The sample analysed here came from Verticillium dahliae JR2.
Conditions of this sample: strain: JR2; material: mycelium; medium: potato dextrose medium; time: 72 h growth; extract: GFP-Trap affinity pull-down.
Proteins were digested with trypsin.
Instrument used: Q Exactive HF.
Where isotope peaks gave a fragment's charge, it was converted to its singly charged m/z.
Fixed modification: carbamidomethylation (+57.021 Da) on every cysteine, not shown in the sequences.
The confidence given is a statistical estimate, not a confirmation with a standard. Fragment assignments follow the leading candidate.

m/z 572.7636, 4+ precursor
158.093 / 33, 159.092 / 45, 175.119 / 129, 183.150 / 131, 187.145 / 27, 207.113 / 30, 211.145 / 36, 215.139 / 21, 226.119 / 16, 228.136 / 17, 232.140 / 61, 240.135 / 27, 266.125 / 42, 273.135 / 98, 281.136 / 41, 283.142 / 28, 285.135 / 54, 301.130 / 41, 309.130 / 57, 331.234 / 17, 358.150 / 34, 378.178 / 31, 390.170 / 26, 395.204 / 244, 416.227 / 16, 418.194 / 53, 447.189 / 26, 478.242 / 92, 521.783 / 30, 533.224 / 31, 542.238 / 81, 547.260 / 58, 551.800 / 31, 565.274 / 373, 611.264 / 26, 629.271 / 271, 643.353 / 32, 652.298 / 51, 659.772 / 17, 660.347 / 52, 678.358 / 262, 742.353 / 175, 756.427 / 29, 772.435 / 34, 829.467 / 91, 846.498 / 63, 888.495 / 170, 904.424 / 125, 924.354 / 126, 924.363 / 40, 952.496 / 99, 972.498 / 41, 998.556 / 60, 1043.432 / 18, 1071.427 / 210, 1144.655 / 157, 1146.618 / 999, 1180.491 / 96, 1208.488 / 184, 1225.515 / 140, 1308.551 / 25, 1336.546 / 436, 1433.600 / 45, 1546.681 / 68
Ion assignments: 175.119 is y1, 232.140 is y2, 395.204 is y3, 542.238 is y4, 629.271 is y5, 742.353 is y6, 952.496 is y8, 309.130 is b4, 533.224 is b6, 924.363 is b9, 1071.427 is b10, 1208.488 is b11, 1336.546 is b12, 1433.600 is b13, 1546.681 is b14, 158.093 is y1-NH3, 378.178 is y3-NH3, 478.242 is y4-CH4SO, 565.274 is y5-CH4SO, 611.264 is y5-H2O, 678.358 is y6-CH4SO, 888.495 is y8-CH4SO, 659.772 is b12-H2O²⁺, 281.136 is a4, 1043.432 is a10, 1180.491 is a11, 1308.551 is a12
ID: GGGHHSFEDFHQPILSM[Oxidation]YGR, almost certain, 99%
Modified residues: oxidation on M17; Monoisotopic mass: 2287.0229 Da; Error: +1.1 ppm; Bonds covered: 13 of 19; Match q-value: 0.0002; Observed mass: 2287.025 Da